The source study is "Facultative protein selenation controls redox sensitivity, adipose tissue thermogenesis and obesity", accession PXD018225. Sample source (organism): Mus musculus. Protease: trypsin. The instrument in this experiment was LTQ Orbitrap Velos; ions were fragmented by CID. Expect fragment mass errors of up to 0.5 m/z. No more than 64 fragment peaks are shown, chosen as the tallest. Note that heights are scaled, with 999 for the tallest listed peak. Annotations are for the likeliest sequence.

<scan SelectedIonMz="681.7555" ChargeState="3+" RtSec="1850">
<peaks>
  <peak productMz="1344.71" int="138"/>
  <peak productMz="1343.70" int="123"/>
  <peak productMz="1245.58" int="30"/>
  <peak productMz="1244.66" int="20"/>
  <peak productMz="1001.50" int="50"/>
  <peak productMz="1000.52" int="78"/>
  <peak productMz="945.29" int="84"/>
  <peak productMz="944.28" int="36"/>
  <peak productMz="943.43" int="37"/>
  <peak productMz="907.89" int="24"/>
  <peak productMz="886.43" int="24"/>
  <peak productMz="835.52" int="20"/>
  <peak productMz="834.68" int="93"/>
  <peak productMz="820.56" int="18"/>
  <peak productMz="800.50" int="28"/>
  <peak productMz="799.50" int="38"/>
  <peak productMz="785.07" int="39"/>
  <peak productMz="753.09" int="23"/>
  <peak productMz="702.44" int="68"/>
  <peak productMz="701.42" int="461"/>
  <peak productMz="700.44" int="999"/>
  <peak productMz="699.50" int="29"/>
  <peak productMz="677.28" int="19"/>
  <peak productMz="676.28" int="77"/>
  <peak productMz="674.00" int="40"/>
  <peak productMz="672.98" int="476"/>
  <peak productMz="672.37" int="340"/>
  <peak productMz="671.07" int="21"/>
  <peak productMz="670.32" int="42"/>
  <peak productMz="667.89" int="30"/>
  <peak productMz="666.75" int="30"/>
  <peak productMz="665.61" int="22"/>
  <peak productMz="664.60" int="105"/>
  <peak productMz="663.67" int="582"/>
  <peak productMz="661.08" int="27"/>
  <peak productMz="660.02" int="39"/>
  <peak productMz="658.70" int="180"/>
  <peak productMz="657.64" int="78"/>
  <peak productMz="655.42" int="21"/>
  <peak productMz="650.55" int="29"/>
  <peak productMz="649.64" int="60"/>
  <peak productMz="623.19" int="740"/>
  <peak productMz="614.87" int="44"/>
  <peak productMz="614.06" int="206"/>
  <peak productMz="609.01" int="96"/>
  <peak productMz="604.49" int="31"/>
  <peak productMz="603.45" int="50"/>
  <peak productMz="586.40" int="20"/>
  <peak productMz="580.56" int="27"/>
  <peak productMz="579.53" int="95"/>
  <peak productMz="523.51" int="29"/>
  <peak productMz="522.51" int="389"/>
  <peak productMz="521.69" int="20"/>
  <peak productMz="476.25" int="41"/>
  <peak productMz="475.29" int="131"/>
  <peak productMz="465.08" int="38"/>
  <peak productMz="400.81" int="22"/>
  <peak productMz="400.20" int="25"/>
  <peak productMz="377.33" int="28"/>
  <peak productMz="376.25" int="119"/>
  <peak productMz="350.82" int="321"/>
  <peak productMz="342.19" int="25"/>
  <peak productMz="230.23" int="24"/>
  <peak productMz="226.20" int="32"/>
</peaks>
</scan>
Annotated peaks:
700.44: y4
623.19: y9(2+) or b7(2+)
701.42: y4+i
522.51: b5(2+)
672.37: b8(2+)
350.82: y4(2+)
614.06: b7-H2O(2+) or y9-H2O(2+)
475.29: y2
1343.70: b8
376.25: y1
579.53: b6(2+)
834.68: b11(2+)
1000.52: y7
603.45: y3
1001.50: y7+i
476.25: y2+i
785.07: b10(2+)
377.33: y1+i
886.43: y6
586.40: y3-NH3
Top candidate: [+229.1629]-K[+229.1629]VLEDNSVPQVK[+229.1629], very high
Mods: a TMT 6/10/11-plex tag on the N-terminus, a TMT 6/10/11-plex tag on K1 and a TMT 6/10/11-plex tag on K12; Chemical formula: C83[13C]12H162N19[15N]3O26; Precursor mass error: +5.0 ppm; Matched intensity: 60%; Bond coverage: 6 of 11; Source protein: Pyruvate dehydrogenase E1 component subunit beta, mitochondrial (Pdhb, Q9D051); Residues: 336-347; Taxon: Mus musculus; Precursor neutral mass: 2042.245 Da; Peptide ends: one end was not made by the enzyme; Residues whose order the peaks leave open: K1-D5, S7-V8